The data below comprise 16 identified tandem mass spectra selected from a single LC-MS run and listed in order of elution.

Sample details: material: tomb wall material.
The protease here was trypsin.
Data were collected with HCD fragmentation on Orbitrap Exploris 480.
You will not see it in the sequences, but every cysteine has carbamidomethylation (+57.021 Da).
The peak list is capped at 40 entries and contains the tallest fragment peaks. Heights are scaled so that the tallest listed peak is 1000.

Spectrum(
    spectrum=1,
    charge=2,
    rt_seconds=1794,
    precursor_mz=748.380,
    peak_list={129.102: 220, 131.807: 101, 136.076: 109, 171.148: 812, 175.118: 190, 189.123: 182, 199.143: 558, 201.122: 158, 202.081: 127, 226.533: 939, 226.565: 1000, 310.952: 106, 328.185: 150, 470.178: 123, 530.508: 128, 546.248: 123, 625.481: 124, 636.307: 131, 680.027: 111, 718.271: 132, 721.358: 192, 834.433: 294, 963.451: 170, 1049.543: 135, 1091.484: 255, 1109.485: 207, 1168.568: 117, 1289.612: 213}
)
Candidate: VVEGAQHLGSAGNSIG
Confidence: 0.90
Elemental formula: C62H102N20O23
Calculated mass: 1494.7427 Da
Intensity explained: 37%
Stretches of unproven order: G4-H7, G9-A11, G12-S14, I15-G16
Assigned peaks:
y2	189.12
y13	1168.57
b2	199.14
b3	328.19
b7	721.36
b8	834.43
b11	1049.54
b14-H2O	1289.61
a2	171.15

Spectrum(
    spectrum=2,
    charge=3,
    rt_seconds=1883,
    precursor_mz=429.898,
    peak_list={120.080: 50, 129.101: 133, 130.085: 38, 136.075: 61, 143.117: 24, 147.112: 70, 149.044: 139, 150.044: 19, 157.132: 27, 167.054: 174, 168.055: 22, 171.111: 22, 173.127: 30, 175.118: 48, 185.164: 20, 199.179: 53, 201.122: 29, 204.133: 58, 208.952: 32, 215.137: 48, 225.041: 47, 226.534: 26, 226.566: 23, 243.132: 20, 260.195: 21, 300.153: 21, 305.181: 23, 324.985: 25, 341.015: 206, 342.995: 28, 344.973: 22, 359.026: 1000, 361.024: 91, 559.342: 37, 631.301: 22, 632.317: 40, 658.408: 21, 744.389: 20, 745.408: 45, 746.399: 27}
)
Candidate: LEGDKLEALDGK
Confidence: 0.90
Elemental formula: C55H94N14O21
Calculated mass: 1286.6718 Da
Intensity explained: 16%
Stretches of unproven order: L1-E2, D4-K5, E7-D10
Assigned peaks:
y1	147.11
y2	204.13
y6	632.32
y7	745.41
b2	243.13
b3	300.15
y1-H2O	129.10
y1-NH3	130.09
a2	215.14

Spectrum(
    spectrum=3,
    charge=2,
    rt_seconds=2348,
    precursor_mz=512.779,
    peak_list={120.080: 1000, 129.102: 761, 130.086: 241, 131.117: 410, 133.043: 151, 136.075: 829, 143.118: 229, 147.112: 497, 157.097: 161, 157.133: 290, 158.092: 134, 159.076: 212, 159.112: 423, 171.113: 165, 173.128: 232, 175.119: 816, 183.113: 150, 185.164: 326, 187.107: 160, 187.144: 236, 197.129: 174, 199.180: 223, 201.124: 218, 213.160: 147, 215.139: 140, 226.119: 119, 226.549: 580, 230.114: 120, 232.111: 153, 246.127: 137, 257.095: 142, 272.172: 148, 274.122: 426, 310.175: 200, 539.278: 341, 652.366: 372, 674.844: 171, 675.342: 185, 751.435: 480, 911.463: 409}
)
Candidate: ICVLTQYK
Confidence: 0.98
Elemental formula: C46H77N11O13S
Calculated mass: 1023.5423 Da
Intensity explained: 39%
Stretches of unproven order: T5-Q6
Assigned peaks:
y1	147.11
y2	310.18
y4	539.28
y5	652.37
y6	751.44
y7	911.46
b2	274.12
y1-H2O	129.10
y1-NH3	130.09
a2	246.13
immonium C(cam)	133.04
immonium Y	136.08

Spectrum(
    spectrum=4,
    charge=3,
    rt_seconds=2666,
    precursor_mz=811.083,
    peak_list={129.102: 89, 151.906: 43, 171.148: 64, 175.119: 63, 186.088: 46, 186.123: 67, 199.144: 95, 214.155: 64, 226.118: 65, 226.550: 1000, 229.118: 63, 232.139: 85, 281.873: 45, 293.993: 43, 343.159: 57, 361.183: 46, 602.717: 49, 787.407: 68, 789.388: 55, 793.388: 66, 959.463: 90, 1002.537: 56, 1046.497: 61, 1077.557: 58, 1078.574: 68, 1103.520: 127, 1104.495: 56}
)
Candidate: VVITKDETTIVEGSGDQGQIEGR
Confidence: 0.90
Elemental formula: C101H171N29O40
Calculated mass: 2430.2238 Da
Intensity explained: 26%
Stretches of unproven order: I3-E12, G15-D16, Q17-I20
Assigned peaks:
y1	175.12
y2	232.14
y3	361.18
y7	787.41
y9	959.46
y10	1046.50
y11	1103.52
b2	199.14
a2	171.15

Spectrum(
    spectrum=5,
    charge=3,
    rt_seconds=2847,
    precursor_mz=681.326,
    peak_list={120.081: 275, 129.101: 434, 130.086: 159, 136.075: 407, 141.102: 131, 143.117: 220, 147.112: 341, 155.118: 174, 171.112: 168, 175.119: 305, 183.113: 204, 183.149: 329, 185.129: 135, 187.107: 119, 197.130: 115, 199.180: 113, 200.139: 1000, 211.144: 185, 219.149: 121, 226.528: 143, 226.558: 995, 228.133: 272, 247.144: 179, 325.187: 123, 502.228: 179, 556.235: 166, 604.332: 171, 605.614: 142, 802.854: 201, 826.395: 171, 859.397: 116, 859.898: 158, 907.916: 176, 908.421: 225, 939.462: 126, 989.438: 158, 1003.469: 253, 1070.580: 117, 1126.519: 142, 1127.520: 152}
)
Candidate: NLPLNSNYHYDYTGSGVK
Confidence: 0.90
Elemental formula: C91H132N24O30
Calculated mass: 2040.9541 Da
Intensity explained: 47%
Stretches of unproven order: N1-L2, N5-Y8, H9-Y10, D11-V17
Assigned peaks:
y1	147.11
y8	826.40
y10	1126.52
y14^2	802.85
y15^2	859.40
y16^2	907.92
y16^3	605.61
b2	228.13
b3	325.19
y1-H2O	129.10
y1-NH3	130.09
y4-NH3^2	187.11
a2	200.14
immonium Y	136.08
y15^2 iso1	859.90
y16^2 iso1	908.42
y10 iso1	1127.52

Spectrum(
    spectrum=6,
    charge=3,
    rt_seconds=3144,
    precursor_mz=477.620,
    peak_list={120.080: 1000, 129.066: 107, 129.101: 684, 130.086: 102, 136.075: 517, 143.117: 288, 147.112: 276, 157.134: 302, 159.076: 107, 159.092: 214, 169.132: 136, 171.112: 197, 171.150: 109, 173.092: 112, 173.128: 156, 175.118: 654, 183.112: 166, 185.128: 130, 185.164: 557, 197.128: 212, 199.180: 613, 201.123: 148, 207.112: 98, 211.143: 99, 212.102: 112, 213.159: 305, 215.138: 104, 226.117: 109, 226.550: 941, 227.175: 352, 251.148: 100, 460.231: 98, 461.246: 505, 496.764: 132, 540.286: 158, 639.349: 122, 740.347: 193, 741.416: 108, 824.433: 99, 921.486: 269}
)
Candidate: LLLVAPNAVHVER
Confidence: 0.99
Elemental formula: C65H111N19O17
Calculated mass: 1429.8405 Da
Intensity explained: 27%
Stretches of unproven order: L3-V4, N7-A8, H10-E12
Assigned peaks:
y1	175.12
y4	540.29
y5	639.35
y7	824.43
y8	921.49
y8^2	461.25
y9^2	496.76
b2	227.18
a2	199.18

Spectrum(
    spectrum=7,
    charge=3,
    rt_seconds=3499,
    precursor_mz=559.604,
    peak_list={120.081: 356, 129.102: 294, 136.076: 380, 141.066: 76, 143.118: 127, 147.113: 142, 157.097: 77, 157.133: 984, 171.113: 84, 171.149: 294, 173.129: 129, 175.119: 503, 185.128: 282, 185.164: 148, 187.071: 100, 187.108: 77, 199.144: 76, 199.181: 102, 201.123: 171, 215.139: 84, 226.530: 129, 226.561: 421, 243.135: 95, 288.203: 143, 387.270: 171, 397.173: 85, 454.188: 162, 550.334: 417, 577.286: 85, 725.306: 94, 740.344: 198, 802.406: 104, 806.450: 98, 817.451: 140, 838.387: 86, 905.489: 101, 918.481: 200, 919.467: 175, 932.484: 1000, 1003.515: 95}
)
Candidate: DNGMHAVIVYDDLSK
Confidence: 0.90
Elemental formula: C72H113N19O25S
Calculated mass: 1675.7876 Da
Intensity explained: 15%
Stretches of unproven order: D1-V7, D11-S14
Assigned peaks:
y1	147.11
y5	577.29
y6	740.34
b7	725.31
b8	838.39
y1-H2O	129.10
immonium Y	136.08

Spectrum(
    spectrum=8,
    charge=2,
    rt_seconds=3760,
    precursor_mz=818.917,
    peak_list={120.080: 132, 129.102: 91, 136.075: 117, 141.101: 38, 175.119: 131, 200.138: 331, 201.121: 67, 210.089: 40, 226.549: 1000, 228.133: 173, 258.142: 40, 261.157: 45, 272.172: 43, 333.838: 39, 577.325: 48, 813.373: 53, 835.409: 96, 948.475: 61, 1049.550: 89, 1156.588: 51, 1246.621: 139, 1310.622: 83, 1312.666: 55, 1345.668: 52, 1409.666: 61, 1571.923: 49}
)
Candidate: NIVGGM[Oxidation]TLEETLTSR
Confidence: 0.90
Elemental formula: C67H117N19O26S
Calculated mass: 1635.8138 Da
Intensity explained: 37%
Stretches of unproven order: N1-I2, G4-M6, T7-L8, T11-S14
Assigned peaks:
y1	175.12
y5	577.33
y7	835.41
y9	1049.55
y12	1310.62
y13	1409.67
b2	228.13
y12-CH4SO	1246.62
a2	200.14

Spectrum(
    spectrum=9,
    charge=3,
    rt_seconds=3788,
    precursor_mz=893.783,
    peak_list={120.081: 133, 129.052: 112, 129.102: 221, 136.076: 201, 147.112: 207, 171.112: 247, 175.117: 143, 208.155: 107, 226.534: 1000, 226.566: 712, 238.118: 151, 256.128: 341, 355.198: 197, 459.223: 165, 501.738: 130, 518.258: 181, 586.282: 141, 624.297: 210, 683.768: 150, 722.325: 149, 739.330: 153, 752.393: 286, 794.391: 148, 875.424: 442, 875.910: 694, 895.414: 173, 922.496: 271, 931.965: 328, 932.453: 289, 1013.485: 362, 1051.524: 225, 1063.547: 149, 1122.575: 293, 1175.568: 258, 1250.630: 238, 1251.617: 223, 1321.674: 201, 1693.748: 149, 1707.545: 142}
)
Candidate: LGEPSAVYIGGADGAAGAAEAVKGYGAEK
Confidence: 0.90
Elemental formula: C117H183N31O41
Calculated mass: 2678.3188 Da
Intensity explained: 46%
Stretches of unproven order: L1-G2, E3-V7, G10-A15, G17-A18, A21-V22, G24-E28
Assigned peaks:
y1	147.11
y6	624.30
y7	752.39
y9	922.50
y10	1051.52
y11	1122.58
y13	1250.63
y14	1321.67
y20^2	875.42
y21^2	931.97
y22^2	1013.49
b2	171.11
y1-H2O	129.10
int. PSA-H2O	238.12
int. PSA	256.13
int. PSAV	355.20
int. PSAVY	518.26
immonium Y	136.08

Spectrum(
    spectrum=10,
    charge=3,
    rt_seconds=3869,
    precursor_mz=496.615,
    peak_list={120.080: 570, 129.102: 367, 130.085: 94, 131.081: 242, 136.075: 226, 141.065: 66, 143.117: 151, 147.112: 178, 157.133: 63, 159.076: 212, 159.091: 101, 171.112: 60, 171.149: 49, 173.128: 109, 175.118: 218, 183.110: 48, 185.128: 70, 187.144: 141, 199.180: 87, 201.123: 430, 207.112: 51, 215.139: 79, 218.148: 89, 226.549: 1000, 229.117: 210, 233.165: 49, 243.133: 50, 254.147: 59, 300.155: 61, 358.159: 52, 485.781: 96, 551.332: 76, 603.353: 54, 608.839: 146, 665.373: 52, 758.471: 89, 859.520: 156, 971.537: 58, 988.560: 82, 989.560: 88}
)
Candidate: GTLDLETADKLLAK
Confidence: 0.99
Elemental formula: C65H114N16O23
Calculated mass: 1486.8243 Da
Intensity explained: 41%
Stretches of unproven order: G1-T2, D4-L5, A8-L12
Assigned peaks:
y1	147.11
y2	218.15
y7	758.47
y8	859.52
y9	988.56
y11^2	608.84
b2	159.08
y1-H2O	129.10
y1-NH3	130.09
y2-NH3	201.12
y9-NH3	971.54
y9-H2O^2	485.78
b2-H2O	141.07
b3-H2O	254.15
a2	131.08
int. DLE	358.16
y9 iso1	989.56

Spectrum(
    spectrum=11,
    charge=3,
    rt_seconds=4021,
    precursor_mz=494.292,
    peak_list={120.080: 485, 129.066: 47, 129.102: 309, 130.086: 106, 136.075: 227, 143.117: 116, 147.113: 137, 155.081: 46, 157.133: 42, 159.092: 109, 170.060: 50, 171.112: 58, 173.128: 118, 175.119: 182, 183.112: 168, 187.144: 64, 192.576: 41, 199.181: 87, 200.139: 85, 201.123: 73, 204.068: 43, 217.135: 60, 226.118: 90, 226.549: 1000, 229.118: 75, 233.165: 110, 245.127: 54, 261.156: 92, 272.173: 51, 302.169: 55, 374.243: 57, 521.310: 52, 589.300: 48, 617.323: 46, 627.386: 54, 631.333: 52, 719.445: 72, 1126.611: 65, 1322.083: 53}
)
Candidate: QVGLNHIVVFLNK
Confidence: 0.90
Elemental formula: C69H113N19O17
Calculated mass: 1479.8562 Da
Intensity explained: 31%
Stretches of unproven order: Q1-I7
Assigned peaks:
y1	147.11
y2	261.16
y3	374.24
y4	521.31
y6	719.45
y1-H2O	129.10
y1-NH3	130.09
b6-H2O	631.33
a2	200.14
immonium F	120.08

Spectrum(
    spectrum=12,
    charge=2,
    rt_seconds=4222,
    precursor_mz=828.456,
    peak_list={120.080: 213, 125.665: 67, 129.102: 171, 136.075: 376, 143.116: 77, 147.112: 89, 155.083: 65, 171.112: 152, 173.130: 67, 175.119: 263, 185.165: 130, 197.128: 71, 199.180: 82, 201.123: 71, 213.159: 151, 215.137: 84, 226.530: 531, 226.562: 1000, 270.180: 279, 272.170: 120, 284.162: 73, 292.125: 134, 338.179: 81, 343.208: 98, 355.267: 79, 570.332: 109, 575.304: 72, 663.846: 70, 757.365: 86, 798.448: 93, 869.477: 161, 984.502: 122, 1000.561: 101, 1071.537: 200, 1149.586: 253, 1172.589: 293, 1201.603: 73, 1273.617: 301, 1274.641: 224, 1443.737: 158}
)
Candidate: VLGLTTSDALDGAVAPR
Confidence: 0.99
Elemental formula: C71H122N20O25
Calculated mass: 1654.8890 Da
Intensity explained: 36%
Stretches of unproven order: V1-L2, L10-D11, G12-V14
Assigned peaks:
y1	175.12
y2	272.17
y3	343.21
y6	570.33
y8	798.45
y9	869.48
y10	984.50
y11	1071.54
y12	1172.59
y13	1273.62
y15	1443.74
b2	213.16
b3	270.18
a2	185.17

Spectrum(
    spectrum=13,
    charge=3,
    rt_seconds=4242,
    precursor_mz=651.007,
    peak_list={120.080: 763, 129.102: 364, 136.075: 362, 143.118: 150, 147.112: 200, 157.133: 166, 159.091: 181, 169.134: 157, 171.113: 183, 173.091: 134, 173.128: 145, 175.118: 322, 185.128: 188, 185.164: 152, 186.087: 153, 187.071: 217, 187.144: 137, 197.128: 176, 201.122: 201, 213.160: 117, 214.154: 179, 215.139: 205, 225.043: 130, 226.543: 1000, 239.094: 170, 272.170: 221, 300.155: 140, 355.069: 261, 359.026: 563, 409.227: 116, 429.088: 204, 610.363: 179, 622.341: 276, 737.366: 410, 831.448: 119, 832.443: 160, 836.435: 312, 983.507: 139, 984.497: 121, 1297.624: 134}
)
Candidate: QLGELLGQEFVDGGVHPR
Confidence: 0.90
Elemental formula: C86H135N25O27
Calculated mass: 1949.9959 Da
Intensity explained: 32%
Stretches of unproven order: Q1-L6, G7-E9, G13-V15
Assigned peaks:
y1	175.12
y2	272.17
y3	409.23
y6	622.34
y7	737.37
y8	836.44
y9	983.51
y12	1297.62
a2	214.15
int. LGE	300.16
immonium F	120.08

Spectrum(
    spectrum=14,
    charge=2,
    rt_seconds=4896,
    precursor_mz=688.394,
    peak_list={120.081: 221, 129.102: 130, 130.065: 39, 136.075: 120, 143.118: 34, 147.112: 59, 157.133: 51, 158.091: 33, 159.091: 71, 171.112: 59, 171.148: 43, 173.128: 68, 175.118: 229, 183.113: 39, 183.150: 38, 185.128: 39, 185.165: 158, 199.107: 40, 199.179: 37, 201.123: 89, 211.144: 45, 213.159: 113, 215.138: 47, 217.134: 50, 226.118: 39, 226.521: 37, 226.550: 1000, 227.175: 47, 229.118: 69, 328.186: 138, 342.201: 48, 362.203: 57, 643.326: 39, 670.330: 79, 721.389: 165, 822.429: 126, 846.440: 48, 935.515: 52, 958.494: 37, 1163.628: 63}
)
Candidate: VIDLLTPYVTGGK
Confidence: 0.99
Elemental formula: C64H106N14O19
Calculated mass: 1374.7759 Da
Intensity explained: 32%
Stretches of unproven order: V1-I2, P7-V9, T10-G12
Assigned peaks:
y1	147.11
y4	362.20
y7	721.39
y8	822.43
y9	935.52
y11	1163.63
b2	213.16
b3	328.19
y1-H2O	129.10
a2	185.17
int. IDL	342.20
immonium Y	136.08

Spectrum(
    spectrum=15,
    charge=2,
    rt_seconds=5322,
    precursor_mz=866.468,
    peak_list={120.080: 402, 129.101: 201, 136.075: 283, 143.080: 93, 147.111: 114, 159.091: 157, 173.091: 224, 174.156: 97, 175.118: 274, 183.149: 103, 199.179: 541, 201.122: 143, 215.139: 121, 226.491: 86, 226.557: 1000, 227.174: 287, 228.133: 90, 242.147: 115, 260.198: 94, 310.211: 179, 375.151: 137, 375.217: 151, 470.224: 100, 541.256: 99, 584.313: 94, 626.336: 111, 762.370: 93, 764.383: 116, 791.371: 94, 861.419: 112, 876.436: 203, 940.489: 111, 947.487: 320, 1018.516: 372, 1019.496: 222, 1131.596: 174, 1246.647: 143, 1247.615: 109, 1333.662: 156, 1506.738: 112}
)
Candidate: LLTASDLAALCEVDLK
Confidence: 0.99
Elemental formula: C75H130N18O26S
Calculated mass: 1730.9124 Da
Intensity explained: 40%
Stretches of unproven order: T3-A4, L10-V13
Assigned peaks:
y1	147.11
y2	260.20
y3	375.22
y7	876.44
y8	947.49
y9	1018.52
y10	1131.60
y11	1246.65
y12	1333.66
b2	227.17
y1-H2O	129.10
b3-H2O	310.21
a2	199.18
int. TASD	375.15

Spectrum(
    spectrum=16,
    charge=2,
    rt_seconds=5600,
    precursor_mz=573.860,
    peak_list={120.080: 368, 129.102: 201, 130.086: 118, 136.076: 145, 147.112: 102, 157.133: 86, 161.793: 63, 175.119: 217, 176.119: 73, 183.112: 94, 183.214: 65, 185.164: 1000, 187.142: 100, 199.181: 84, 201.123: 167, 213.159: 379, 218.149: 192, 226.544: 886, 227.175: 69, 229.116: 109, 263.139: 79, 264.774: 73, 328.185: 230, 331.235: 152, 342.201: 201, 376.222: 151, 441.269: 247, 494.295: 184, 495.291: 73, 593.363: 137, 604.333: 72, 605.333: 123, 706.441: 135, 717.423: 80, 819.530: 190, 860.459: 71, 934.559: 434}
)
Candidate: VLDLLVYIAK
Confidence: 0.99
Elemental formula: C56H95N11O14
Calculated mass: 1145.7060 Da
Intensity explained: 66%
Stretches of unproven order: V1-L2
Assigned peaks:
y1	147.11
y2	218.15
y3	331.24
y4	494.30
y5	593.36
y6	706.44
y7	819.53
y8	934.56
b2	213.16
b3	328.19
b4	441.27
y1-H2O	129.10
y1-NH3	130.09
y2-NH3	201.12
a2	185.16
int. LL-CO	199.18
int. LL	227.18
int. LD	229.12
int. VY	263.14
int. LDL	342.20
int. LVY	376.22
immonium Y	136.08